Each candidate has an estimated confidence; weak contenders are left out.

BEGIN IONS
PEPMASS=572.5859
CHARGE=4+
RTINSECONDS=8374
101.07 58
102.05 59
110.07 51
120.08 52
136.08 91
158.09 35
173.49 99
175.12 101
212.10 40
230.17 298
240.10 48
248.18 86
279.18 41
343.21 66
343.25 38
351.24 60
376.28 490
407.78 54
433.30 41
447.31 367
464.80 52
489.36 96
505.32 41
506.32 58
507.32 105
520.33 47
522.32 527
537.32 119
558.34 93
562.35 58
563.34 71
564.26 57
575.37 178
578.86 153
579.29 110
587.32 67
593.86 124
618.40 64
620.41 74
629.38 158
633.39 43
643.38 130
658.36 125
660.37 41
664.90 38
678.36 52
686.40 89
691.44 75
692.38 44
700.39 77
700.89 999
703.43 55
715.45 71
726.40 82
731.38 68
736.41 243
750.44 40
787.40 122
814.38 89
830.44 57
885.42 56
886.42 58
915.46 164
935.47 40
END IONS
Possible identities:
1. [+229.1629]-NK[+229.1629]LNDLEDALQQAK[+229.1629], probability 99%
Modified residues: a TMT 6/10/11-plex tag on the N-terminus, a TMT 6/10/11-plex tag on K2 and a TMT 6/10/11-plex tag on K14
Elemental formula: C91[13C]12H174N23[15N]3O31
Explained intensity: 54%
Bonds covered: 12 of 13
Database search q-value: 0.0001
Organism: Homo sapiens
Observed mass: 2286.314 Da
Residues the ladder does not order: N1-K2
Annotated peaks:
m/z 101.07: imm(Q)
m/z 102.05: imm(E)
m/z 230.17: whole tag
m/z 351.24: b2 2+
m/z 376.28: y1
m/z 407.78: b3 2+
m/z 447.31: y2
m/z 464.80: b4 2+
m/z 522.32: b5 2+
m/z 558.34: y3-NH3
m/z 575.37: y3
m/z 578.86: b6 2+
m/z 643.38: b7 2+
m/z 686.40: y4-NH3
m/z 692.38: b8-NH3 2+
m/z 700.89: b8 2+
m/z 703.43: y4
m/z 736.41: b9 2+

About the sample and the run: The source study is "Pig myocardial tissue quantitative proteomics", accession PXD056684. The material is from Sus scrofa domesticus. Experimental condition: strain: Large White; material: myocardial tissue. Digestion: trypsin. The measurements used Orbitrap Fusion as the mass spectrometer and HCD for fragmentation.